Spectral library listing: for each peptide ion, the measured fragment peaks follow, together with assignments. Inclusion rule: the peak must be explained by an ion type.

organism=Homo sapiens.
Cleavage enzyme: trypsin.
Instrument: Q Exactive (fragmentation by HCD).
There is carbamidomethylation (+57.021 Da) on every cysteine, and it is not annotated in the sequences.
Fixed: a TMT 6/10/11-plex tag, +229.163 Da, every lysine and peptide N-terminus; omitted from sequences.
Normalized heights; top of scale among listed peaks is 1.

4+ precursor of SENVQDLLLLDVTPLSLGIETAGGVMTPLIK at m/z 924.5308
104.053|0.044 imm(M); 143.117|0.043 internal LG-CO; 171.112|0.060 internal LG; 183.148|0.164 internal PL-CO
199.179|0.070 internal LL-CO; 201.122|0.119 internal VT; 211.143|0.153 internal PL; 227.174|0.098 internal LL
229.117|0.050 internal DL; 230.168|0.120 intact tag; 244.091|0.271 internal EN; 280.164|0.128 internal VTP-H2O
298.174|0.126 internal VTP; 312.189|0.040 internal TPL; 316.149|0.055 internal DVT; 342.200|0.125 internal DLL
350.250|0.094 y(4)++; 376.273|0.468 y(1); 429.233|0.038 internal LDVT; 446.243|0.036 b(2)
455.284|0.037 internal DLLL; 468.278|0.070 internal PLSLG; 489.357|0.306 y(2); 560.285|0.195 b(3)
581.362|0.061 internal PLSLGI; 602.440|0.099 y(3); 631.358|0.052 a(4); 659.352|0.383 b(4)
699.492|1.000 y(4); 787.411|0.128 b(5); 800.539|0.269 y(5); 902.436|1.000 b(6)
931.579|0.305 y(6); 1015.520|0.623 b(7); 1087.669|0.068 y(8); 1128.603|0.419 b(8)
1144.690|0.174 y(9); 1215.727|0.078 y(10); 1241.686|0.133 b(9); 1316.778|0.055 y(11)
1354.770|0.056 b(10); 1445.816|0.066 y(12); 1469.793|0.090 b(11); 1615.923|0.039 y(14)
Match confidence: confident, 99%